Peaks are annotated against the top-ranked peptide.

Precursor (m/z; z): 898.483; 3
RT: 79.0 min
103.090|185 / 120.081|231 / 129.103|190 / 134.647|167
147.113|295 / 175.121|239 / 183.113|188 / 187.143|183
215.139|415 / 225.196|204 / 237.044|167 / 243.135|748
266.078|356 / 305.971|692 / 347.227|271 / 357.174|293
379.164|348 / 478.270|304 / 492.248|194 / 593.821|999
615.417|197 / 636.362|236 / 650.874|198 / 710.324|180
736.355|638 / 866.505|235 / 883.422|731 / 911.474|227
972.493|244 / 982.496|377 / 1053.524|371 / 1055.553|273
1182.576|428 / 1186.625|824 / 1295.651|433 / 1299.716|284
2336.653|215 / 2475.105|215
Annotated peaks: 147.113 y1 | 347.227 y3 | 478.270 y4 | 736.355 y6 | 883.422 y7 | 982.496 y8 | 1053.524 y9 | 1182.576 y10 | 1295.651 y11 | 215.139 b2 | 1186.625 b12 | 593.821 b12++ | 1299.716 b13 | 129.103 y1-H2O | 187.143 a2 | 243.135 int. EL | 120.081 immonium F
Peptide call: LTSSVKELGGVDLVIEAVFEEMSLK, 0.99
Modified residues: none | Monoisotopic mass: 2692.4245 Da | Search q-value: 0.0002 | Organism: Homo sapiens | Precursor neutral mass: 2692.427 Da

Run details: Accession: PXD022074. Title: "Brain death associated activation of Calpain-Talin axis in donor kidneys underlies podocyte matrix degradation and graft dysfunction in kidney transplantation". The sample material stems from Homo sapiens. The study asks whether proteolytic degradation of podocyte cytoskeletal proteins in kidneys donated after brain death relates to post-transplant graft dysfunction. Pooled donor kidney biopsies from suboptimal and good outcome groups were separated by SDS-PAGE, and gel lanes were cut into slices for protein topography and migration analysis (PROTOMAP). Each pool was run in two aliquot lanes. Experimental condition: run type: fraction series; material: kidney cortex biopsy, pooled; fraction: gel slice 09. Protein cleavage by trypsin. Source instrument: Q Exactive HF.